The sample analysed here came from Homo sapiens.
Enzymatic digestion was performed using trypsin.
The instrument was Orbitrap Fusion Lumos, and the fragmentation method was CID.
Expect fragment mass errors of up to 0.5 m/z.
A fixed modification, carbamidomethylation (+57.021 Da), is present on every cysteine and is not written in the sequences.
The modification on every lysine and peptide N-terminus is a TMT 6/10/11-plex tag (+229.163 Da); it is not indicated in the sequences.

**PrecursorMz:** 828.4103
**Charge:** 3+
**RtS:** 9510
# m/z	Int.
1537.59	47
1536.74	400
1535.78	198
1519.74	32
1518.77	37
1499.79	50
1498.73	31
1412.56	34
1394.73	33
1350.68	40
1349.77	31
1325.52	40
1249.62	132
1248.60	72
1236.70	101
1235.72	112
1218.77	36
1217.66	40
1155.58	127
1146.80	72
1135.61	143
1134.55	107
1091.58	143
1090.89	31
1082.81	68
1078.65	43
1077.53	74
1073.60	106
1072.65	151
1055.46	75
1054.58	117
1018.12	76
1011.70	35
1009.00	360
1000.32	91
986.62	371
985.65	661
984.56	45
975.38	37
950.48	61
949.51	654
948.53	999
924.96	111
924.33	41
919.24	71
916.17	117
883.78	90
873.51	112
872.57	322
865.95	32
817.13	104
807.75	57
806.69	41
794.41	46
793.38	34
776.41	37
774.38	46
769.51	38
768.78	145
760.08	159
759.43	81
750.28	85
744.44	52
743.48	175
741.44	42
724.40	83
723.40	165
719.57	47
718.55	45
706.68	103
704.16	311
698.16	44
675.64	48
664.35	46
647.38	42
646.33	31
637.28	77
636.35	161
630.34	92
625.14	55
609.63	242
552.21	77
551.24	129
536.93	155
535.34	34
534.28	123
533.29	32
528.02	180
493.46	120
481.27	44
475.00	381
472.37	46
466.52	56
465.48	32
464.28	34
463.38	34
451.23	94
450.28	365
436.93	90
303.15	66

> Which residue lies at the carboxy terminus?
It is arginine (R).

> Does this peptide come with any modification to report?
No, none to report.

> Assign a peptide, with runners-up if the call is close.
NGASALEISYNGEPQSWFQR
Estimated confidence: secure

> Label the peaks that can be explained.
303.15 [y2]; 436.93 [b7^2+]; 450.28 [y3]; 451.23 [y3 isotope]; 472.37 [b3]; 475.00 [y7^2+]; 493.46 [b8^2+]; 536.93 [b9^2+]; 609.63 [b10-18^2+]; 630.34 [b5]; 636.35 [y4]; 637.28 [y4 isotope]; 704.16 [b12^2+]; 706.68 [y11^2+]; 723.40 [y5]; 724.40 [y5 isotope]; 743.48 [b6]; 744.44 [b6 isotope]; 750.28 [y12^2+]; 759.43 [b13-18^2+]; 768.78 [b13^2+]; 817.13 [b14^2+]; 872.57 [b7]; 873.51 [b7 isotope]; 948.53 [y7]; 949.51 [y7 isotope]; 985.65 [b8]; 986.62 [b8 isotope]; 1054.58 [b9-18]; 1055.46 [b9-18 isotope]; 1072.65 [b9]; 1073.60 [b9 isotope]; 1077.53 [y8]; 1078.65 [y8 isotope]; 1134.55 [y9]; 1217.66 [b10-18]; 1218.77 [b10-18 isotope]; 1235.72 [b10]; 1236.70 [b10 isotope]; 1248.60 [y10]; 1349.77 [b11]; 1498.73 [y12]; 1518.77 [b13-17]; 1519.74 [b13-17 isotope]; 1535.78 [b13]